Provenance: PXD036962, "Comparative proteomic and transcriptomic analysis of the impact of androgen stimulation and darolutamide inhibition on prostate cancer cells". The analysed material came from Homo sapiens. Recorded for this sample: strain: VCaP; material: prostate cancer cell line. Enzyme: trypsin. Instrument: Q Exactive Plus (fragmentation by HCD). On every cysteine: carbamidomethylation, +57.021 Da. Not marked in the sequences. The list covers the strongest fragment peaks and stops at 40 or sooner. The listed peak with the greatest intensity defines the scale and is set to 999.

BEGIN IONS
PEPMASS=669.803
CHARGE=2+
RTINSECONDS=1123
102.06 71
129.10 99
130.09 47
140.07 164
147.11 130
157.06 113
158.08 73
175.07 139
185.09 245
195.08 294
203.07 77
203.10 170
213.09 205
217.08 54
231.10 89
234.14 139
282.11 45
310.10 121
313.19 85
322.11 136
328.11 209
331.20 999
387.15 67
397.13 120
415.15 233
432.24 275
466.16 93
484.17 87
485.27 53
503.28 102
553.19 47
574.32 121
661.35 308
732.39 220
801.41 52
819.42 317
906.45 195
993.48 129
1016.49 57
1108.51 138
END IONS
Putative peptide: ETDSSSASAATPSK (0.99)
Mods: none; Molecular formula: C52H87N15O26; Bond coverage: 12 of 13; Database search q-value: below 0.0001; Observed mass: 1337.591 Da; Order not fixed by the main ion series: E1-T2
Matched peaks: 147.11 y1, 234.14 y2, 331.20 y3, 432.24 y4, 503.28 y5, 574.32 y6, 661.35 y7, 732.39 y8, 819.42 y9, 906.45 y10, 993.48 y11, 1108.51 y12, 231.10 b2, 129.10 y1-H2O, 130.09 y1-NH3, 313.19 y3-H2O, 485.27 y5-H2O, 801.41 y9-H2O, 213.09 b2-H2O, 328.11 b3-H2O, 415.15 b4-H2O, 102.06 a1, 203.10 a2, 157.06 internal SS-H2O, 175.07 internal SS, 185.09 internal PS, 203.07 internal DS, 217.08 internal TD